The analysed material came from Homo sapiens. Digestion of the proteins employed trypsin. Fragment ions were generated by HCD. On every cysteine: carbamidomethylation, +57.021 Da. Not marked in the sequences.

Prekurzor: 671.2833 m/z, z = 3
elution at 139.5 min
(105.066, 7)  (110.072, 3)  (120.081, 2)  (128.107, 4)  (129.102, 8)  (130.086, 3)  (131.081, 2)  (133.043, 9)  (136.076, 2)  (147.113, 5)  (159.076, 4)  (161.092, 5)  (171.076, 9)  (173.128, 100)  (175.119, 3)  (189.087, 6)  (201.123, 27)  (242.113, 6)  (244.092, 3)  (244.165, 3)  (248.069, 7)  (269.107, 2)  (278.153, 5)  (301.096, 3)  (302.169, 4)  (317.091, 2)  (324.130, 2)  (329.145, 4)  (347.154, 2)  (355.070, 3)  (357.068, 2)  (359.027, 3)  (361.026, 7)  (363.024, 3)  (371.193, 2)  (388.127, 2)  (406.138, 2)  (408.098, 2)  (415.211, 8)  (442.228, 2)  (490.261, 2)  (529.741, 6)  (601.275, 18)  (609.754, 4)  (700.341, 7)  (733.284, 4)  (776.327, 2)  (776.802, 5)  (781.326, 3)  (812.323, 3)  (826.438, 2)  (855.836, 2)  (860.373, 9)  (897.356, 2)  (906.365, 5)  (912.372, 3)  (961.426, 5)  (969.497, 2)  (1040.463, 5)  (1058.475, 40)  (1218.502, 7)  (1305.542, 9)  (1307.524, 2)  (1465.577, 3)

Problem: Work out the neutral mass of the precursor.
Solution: Mass (neutral) 2010.828 Da, computed as (m/z − 1.00728) × 3.

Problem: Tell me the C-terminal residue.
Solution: Lysine, written K.

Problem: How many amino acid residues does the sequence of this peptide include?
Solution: Residues: 18.

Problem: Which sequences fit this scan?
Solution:
1. SITSASCSCPTCVGEHMK | 99%

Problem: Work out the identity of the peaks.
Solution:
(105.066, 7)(?)  (110.072, 3)(immonium H)  (120.081, 2)(?)  (128.107, 4)(?)  (129.102, 8)(y1-H2O)  (130.086, 3)(y1-NH3)  (131.081, 2)(int SA-CO)  (133.043, 9)(immonium C(cam))  (136.076, 2)(?)  (147.113, 5)(y1)  (159.076, 4)(int SA)  (161.092, 5)(int TS-CO)  (171.076, 9)(int TS-H2O)  (173.128, 100)(a2)  (175.119, 3)(?)  (189.087, 6)(int TS)  (201.123, 27)(b2)  (242.113, 6)(?)  (244.092, 3)(?)  (244.165, 3)(?)  (248.069, 7)(int SC)  (269.107, 2)(int HM)  (278.153, 5)(y2)  (301.096, 3)(?)  (302.169, 4)(b3)  (317.091, 2)(?)  (324.130, 2)(int GEH)  (329.145, 4)(?)  (347.154, 2)(int TSAS)  (355.070, 3)(?)  (357.068, 2)(?)  (359.027, 3)(?)  (361.026, 7)(?)  (363.024, 3)(?)  (371.193, 2)(b4-H2O)  (388.127, 2)(?)  (406.138, 2)(int SASC)  (408.098, 2)(int CSC)  (415.211, 8)(y3)  (442.228, 2)(b5-H2O)  (490.261, 2)(?)  (529.741, 6)(y9^2+)  (601.275, 18)(y5)  (609.754, 4)(y10^2+)  (700.341, 7)(y6)  (733.284, 4)(y12^2+)  (776.327, 2)(b8-H2O)  (776.802, 5)(y13^2+)  (781.326, 3)(?)  (812.323, 3)(y14^2+)  (826.438, 2)(?)  (855.836, 2)(y15^2+)  (860.373, 9)(y7)  (897.356, 2)(y16-H2O^2+)  (906.365, 5)(y16^2+)  (912.372, 3)(?)  (961.426, 5)(y8)  (969.497, 2)(?)  (1040.463, 5)(y9-H2O)  (1058.475, 40)(y9)  (1218.502, 7)(y10)  (1305.542, 9)(y11)  (1307.524, 2)(?)  (1465.577, 3)(y12)

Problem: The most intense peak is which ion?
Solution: The peak at m/z 173.128 comes from a2, that is, the first 2 residues (SI), charge 1+, minus CO.

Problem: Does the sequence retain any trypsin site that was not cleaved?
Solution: No missed sites.

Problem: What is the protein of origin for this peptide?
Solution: Ly6/PLAUR domain-containing protein 4 (LYPD4, Q6UWN0), residues 134 to 151.

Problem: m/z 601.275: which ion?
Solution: For m/z 601.275, the assignment is y5: the last 5 residues (GEHMK), charge 1+.